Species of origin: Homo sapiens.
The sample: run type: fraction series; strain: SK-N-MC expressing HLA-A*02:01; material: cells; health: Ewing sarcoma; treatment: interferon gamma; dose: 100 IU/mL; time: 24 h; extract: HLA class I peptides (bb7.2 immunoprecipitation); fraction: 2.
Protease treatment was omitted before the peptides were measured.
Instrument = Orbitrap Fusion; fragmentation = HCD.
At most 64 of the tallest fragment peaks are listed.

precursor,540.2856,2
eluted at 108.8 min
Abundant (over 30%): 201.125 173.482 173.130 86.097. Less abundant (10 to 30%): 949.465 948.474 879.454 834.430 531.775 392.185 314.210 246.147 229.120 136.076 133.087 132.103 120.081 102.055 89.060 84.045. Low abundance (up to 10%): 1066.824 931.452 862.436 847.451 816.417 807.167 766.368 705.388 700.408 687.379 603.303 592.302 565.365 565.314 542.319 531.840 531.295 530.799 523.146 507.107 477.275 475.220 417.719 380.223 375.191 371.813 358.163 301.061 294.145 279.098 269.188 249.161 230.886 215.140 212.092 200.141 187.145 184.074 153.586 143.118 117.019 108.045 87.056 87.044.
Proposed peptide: SLLYDLENL, confident, 99%
Molecular formula: C49H78N10O17
Precursor error: +1.9 ppm
Backbone bonds with an ion: 7 of 8
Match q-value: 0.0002
Source protein: Actin-related protein 2/3 complex subunit 2 (ARPC2, O15144)
Neutral mass: 1078.557 Da
Order not shown by the fragments: S1-L2
Ions assigned: 86.10 (L/I immonium), 173.13 (a2), 201.13 (b2), 132.10 (y1), 879.45 (y7), 314.21 (b3), 246.15 (y2), 834.43 (b7), 948.47 (b8), 392.19 (int LYD), 229.12 (y2-NH3), 136.08 (Y immonium), 531.78 (p-NH3 2+), 102.06 (E immonium), 84.05 (E-H2O immonium), 592.30 (b5), 87.06 (N immonium), 705.39 (b6), 477.28 (b4), 766.37 (y6), 603.30 (y5), 931.45 (b8-NH3), 358.16 (y3-NH3), 279.10 (int YD), 375.19 (y3), 816.42 (b7-H2O), 687.38 (b6-H2O)